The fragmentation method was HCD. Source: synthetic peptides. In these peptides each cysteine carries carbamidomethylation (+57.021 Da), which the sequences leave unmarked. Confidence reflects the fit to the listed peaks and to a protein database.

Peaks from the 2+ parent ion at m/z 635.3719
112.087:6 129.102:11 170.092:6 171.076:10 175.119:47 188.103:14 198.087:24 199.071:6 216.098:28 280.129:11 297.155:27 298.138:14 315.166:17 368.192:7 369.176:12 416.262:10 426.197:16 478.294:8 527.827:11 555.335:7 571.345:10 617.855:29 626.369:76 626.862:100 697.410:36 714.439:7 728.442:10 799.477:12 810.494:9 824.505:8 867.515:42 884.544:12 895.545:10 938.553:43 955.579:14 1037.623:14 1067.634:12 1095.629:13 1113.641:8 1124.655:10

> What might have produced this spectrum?
QSVAGLAARLQR
Estimated probability: 99%

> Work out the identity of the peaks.
175.119,y1
416.262,y3
714.439,y6
884.544,y8
955.579,y9
478.294,y9²⁺
527.827,y10²⁺
571.345,y11²⁺
216.098,b2
315.166,b3
1095.629,b11
555.335,y4-NH3
697.410,y6-NH3
810.494,y7-NH3
867.515,y8-NH3
938.553,y9-NH3
1037.623,y10-NH3
1124.655,y11-NH3
198.087,b2-H2O
199.071,b2-NH3
297.155,b3-H2O
298.138,b3-NH3
368.192,b4-H2O
369.176,b4-NH3
426.197,b5-NH3
188.103,a2
1067.634,a11
626.369,parent-H2O²⁺
626.862,parent-NH3²⁺
112.087,imm(R-NH3)